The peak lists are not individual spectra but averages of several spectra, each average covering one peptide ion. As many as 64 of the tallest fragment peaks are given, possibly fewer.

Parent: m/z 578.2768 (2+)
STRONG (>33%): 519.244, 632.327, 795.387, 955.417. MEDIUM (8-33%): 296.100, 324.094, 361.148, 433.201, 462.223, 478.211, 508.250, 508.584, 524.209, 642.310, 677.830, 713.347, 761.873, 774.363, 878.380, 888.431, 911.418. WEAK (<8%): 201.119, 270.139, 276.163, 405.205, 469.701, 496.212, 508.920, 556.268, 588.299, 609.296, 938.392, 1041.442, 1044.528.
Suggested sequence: SLC[Carbamidomethyl]YLGGETR (confidence 99%)
Modifications: carbamidomethylation on C3 | Molecular formula: C48H78N14O17S | Calculated mass: 1154.5390 Da | Cleavages seen: 7 of 9 | Stretches of unproven order: S1-L2, T9-R10
Identified fragments: b2 at 201.12, y2 at 276.16, internal C[Carbamidomethyl]Y-CO at 296.10, internal C[Carbamidomethyl]Y at 324.09, b3 at 361.15, y3 at 405.21, y4 at 462.22, y8-NH3++ at 469.70, y8++ at 478.21, a4 at 496.21, y5 at 519.24, b4 at 524.21, y6 at 632.33, y7 at 795.39, y8-NH3 at 938.39, y8 at 955.42

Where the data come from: The analysed material came from Zea mays. Fragmented by CID.